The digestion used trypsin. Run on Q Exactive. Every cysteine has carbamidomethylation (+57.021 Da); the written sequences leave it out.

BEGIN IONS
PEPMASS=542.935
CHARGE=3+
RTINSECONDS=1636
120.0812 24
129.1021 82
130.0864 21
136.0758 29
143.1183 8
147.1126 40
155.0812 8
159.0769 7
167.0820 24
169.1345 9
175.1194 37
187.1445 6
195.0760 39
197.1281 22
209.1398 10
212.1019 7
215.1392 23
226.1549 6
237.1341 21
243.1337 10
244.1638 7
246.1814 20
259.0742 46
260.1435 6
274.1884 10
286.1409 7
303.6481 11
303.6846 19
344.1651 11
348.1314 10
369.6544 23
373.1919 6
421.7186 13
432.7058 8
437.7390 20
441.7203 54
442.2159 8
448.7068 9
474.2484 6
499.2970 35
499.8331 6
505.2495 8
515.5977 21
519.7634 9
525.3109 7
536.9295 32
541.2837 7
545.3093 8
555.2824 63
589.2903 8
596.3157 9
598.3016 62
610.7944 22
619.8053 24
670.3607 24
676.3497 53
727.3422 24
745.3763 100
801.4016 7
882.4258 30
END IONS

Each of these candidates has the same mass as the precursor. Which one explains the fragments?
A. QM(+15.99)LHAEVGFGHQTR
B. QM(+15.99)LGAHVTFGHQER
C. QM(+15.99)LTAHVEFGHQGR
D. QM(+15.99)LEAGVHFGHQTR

Option D. Per candidate, the matched b and y ions number 8 for A, 3 for B, 3 for C and 11 for D.

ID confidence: 99%
Identified fragments:
* 175.1194 = y1
* 541.2837 = y4
* 598.3016 = y5
* 745.3763 = y6
* 373.1919 = y6^2
* 441.7203 = y7^2
* 519.7634 = y9^2
* 555.2824 = y10^2
* 619.8053 = y11^2
* 676.3497 = y12^2
* 882.4258 = b8
* 610.7944 = y11-H2O^2
* 212.1019 = b2-CH4SO
* 259.0742 = b2-NH3
* 727.3422 = b7-H2O
* 432.7058 = b8-H2O^2
* 536.9295 = precursor-H2O^3
* 209.1398 = internal-VH-CO
* 215.1392 = internal-LE-CO
* 237.1341 = internal-VH
* 243.1337 = internal-LE
* 120.0812 = imm(F)